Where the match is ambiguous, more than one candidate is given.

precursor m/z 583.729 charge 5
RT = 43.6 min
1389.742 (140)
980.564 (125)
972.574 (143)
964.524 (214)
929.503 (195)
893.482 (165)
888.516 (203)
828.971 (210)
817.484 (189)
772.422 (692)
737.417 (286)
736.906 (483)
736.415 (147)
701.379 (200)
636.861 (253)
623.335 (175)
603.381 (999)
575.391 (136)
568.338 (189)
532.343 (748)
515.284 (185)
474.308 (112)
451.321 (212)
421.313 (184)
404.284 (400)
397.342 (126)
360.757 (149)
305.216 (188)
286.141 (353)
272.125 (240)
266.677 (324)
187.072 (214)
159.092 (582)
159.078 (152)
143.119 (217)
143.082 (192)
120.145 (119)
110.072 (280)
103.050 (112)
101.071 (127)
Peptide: [TMTpro]-VQAVDAVAAELAAEHYHDIK[TMTpro]R
ID confidence: 99%
Elemental formula: C117[13C]14H210N32[15N]4O38
Matched intensity: 69%
Cleavages seen: 14 of 20
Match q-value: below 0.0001
Species: Mus musculus
Measured neutral mass: 2913.609 Da
Order not shown by the fragments: V4-D5, Y16-D18, I19-R21
Fragment matches: 101.071 = imm(Q) | 110.072 = imm(H) | 143.082 = AA internal | 159.078 = DA-CO internal | 187.072 = DA internal | 272.125 = AAE internal | 286.141 = AVD internal | 305.216 = cleaved tag | 360.757 = y3^2 | 404.284 = b1 | 515.284 = y10^3 | 532.343 = b2 | 568.338 = y6^2 | 575.391 = a3 | 603.381 = b3 | 636.861 = y7^2 | 701.379 = y8^2 | 736.906 = y9^2 | 772.422 = y10^2 | 817.484 = b5 | 828.971 = y11^2 | 888.516 = b6 | 893.482 = y12^2 | 964.524 = y14^2

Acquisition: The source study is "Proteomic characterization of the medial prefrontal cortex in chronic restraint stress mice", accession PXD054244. Source organism: Mus musculus. Sample details: material: medial prefrontal cortex. The proteins underwent trypsin digestion. The instrument in this experiment was Orbitrap Fusion Lumos.